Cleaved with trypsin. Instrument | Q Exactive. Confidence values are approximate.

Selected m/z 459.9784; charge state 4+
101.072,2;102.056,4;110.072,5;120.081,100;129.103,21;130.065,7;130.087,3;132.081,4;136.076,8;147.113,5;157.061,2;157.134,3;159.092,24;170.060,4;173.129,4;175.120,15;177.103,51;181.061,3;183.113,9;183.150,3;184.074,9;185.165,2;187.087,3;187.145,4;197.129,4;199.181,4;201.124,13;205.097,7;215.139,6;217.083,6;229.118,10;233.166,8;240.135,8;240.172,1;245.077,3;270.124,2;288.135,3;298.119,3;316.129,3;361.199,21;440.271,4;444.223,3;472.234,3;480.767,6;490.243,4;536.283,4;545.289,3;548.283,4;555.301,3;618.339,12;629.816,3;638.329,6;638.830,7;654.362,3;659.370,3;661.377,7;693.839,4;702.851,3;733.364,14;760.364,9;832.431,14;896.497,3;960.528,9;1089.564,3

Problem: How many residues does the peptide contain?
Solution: Residue count: 14.

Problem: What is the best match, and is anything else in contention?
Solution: GFLDEWEKVDKEWR
How sure: confident, 99%

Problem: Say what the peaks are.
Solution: y1 (175.120); y2 (361.199); y3 (490.243); y4 (618.339); y5 (733.364); y6 (832.431); y7 (960.528); y7^2+ (480.767); y8 (1089.564); y8^2+ (545.289); y9^2+ (638.329); y10^2+ (702.851); y11^2+ (760.364); b2 (205.097); y3-H2O (472.234); y8-H2O^2+ (536.283); y9-NH3^2+ (629.816); y10-H2O^2+ (693.839); b2-H2O (187.087); a2 (177.103); internal-LD-CO (201.124); internal-DE-CO (217.083); internal-LD (229.118); internal-DE (245.077); internal-EW-CO (288.135); internal-EW-H2O (298.119); internal-EW (316.129); internal-WEK (444.223); E immonium (102.056); F immonium (120.081); W immonium (159.092); y9^2+ M+1 (638.830)

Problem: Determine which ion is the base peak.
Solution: m/z 120.081 represents F immonium, namely the immonium ion of phenylalanine.

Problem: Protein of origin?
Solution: Vacuolar aspartyl aminopeptidase Lap4 (NCU04192, Q1K7D9), residues 521 to 534.

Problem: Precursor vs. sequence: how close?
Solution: The theoretical m/z is 459.9783, which gives an error of +0.1 ppm.

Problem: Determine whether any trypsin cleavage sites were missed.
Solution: Total missed: 2 (after K8 and K11).